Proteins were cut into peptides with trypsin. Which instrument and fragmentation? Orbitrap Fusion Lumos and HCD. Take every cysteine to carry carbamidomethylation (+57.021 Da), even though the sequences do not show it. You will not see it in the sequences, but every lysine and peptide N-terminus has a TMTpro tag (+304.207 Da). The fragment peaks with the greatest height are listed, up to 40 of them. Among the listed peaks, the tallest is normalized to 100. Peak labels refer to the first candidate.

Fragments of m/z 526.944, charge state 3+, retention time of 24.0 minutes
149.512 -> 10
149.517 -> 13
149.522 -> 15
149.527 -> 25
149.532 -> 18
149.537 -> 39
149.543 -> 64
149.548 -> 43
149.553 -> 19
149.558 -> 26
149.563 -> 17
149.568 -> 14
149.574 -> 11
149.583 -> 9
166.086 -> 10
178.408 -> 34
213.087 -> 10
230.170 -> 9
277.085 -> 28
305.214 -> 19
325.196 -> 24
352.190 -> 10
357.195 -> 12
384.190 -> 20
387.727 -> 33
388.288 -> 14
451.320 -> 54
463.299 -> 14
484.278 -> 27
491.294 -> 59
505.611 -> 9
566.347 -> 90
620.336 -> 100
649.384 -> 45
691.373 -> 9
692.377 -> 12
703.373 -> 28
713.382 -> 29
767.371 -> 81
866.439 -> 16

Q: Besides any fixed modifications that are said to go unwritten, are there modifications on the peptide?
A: Yes, it bears oxidation on M3 and oxidation on M5.

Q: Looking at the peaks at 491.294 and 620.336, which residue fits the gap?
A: Taking the difference yields 129.042, in agreement with glutamate (E), residue mass 129.043.

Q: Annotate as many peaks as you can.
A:
m/z 620.336: b2
m/z 566.347: y2
m/z 767.371: b3
m/z 491.294: b1
m/z 451.320: y1
m/z 649.384: y3-CH4SO
m/z 713.382: y3
m/z 277.085: EM(ox) internal
m/z 703.373: b3-CH4SO
m/z 325.196: y3-CH4SO++
m/z 305.214: cleaved tag
m/z 866.439: b4
m/z 463.299: a1
m/z 357.195: y3++
m/z 505.611: parent-CH4SO+++

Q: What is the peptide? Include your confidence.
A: WEM(ox)VM(ox)DK
Confidence in the match: 0.99

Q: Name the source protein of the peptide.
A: StAR-related lipid transfer protein 7, mitochondrial (STARD7, Q9NQZ5), residues 141 to 147.

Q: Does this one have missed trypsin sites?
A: No missed cleavages.

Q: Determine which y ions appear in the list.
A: y1, y2 and y3.